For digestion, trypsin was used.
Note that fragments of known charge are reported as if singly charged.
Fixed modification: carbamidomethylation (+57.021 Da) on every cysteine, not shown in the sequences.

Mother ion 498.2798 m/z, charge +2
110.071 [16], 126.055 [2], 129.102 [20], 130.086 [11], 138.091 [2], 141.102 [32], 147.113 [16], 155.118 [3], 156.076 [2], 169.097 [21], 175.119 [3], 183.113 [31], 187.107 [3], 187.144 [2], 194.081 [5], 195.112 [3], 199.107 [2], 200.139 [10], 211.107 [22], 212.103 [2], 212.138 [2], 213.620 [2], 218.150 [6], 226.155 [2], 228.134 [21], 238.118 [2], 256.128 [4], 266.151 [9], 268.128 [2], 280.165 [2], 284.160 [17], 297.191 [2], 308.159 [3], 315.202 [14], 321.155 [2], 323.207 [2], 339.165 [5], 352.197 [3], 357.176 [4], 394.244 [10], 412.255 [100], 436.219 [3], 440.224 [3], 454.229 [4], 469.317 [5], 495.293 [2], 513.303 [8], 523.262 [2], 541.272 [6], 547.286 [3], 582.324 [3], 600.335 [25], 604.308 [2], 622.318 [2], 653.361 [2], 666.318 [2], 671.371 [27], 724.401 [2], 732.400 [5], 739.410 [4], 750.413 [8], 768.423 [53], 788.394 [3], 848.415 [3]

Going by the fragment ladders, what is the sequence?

With a charge of 2+, the precursor at m/z 498.2798 amounts to 994.545 Da as a neutral molecule.

y series, C-terminal residue first, counted from water plus a proton (19.018):
y1 147.113: +128.095 = K
y2 218.150: +71.037 = A
y3 315.202: +97.052 = P
y4 412.255: +97.053 = P
y5 513.303: +101.048 = T
y6 600.335: +87.032 = S
y7 671.371: +71.036 = A
y8 768.423: +97.052 = P
Gap from the last y ion to MH+: 227.13 = a gap that fits A + R, or L/I + N, or Q + V (order open)

Sequence with mass gaps: [gap 227.13]PASTPPAK.

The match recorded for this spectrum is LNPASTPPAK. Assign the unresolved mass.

227.13: LN, 227.127 by calculation
The peptide's calculated mass is 994.545 Da.

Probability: 0.99
Labelled peaks: 147.113: y1; 218.150: y2; 315.202: y3; 412.255: y4; 513.303: y5; 600.335: y6; 671.371: y7; 768.423: y8; 228.134: b2; 129.102: y1-H2O; 130.086: y1-NH3; 394.244: y4-H2O; 495.293: y5-H2O; 582.324: y6-H2O; 653.361: y7-H2O; 750.413: y8-H2O; 211.107: b2-NH3; 308.159: b3-NH3; 200.139: a2; 297.191: a3; 141.102: internal-PA-CO; 169.097: internal-PA; 195.112: internal-PP; 199.107: internal-TP; 212.103: internal-NP; 238.118: internal-PAS-H2O; 256.128: internal-PAS; 266.151: internal-PPA; 357.176: internal-PAST; 454.229: internal-PASTP